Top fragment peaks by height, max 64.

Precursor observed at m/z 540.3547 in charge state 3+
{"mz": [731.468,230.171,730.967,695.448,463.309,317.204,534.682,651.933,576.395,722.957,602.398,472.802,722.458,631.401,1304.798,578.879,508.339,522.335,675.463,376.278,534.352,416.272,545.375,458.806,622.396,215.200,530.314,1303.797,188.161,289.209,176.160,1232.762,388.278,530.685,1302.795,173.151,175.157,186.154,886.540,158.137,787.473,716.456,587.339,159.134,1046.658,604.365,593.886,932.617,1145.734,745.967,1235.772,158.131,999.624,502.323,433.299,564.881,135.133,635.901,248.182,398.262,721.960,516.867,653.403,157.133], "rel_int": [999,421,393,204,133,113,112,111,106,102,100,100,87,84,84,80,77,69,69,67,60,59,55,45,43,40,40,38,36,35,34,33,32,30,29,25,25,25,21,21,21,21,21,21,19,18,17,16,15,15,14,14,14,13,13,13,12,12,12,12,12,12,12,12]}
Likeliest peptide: (tmt)-SVNGK(tmt)VLSK(tmt) (confidence 0.99)
Calculated monoisotopic mass: 1618.0386 Da | Precursor mass error: +2.2 ppm | Intensity explained: 41% | Cleavages seen: 8 of 8 | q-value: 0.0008 | Observed mass: 1618.042 Da | Order not shown by the fragments: none
Peaks accounted for: cleaved tag 230.171 | a1 289.209 | b1 317.204 | y1 376.278 | a2 388.278 | b2-H2O 398.262 | b2 416.272 | y2 463.309 | b5²⁺ 472.802 | a3 502.323 | y5²⁺ 516.867 | b6²⁺ 522.335 | b3 530.314 | prec-H2O³⁺ 534.352 | prec-NH3³⁺ 534.682 | y6²⁺ 545.375 | y3 576.395 | b7²⁺ 578.879 | b4 587.339 | y7-NH3²⁺ 593.886 | y7²⁺ 602.398 | b8²⁺ 622.396 | y8²⁺ 651.933 | y4 675.463

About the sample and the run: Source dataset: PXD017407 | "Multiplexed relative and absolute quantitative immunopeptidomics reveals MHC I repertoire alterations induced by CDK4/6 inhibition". Organism(s): Homo sapiens. Conditions of this sample: strain: SK-MEL-28; material: cultured cells; extract: MHC class I immunoprecipitated peptides. Digestion: trypsin. Data were collected with HCD fragmentation on Q Exactive HF.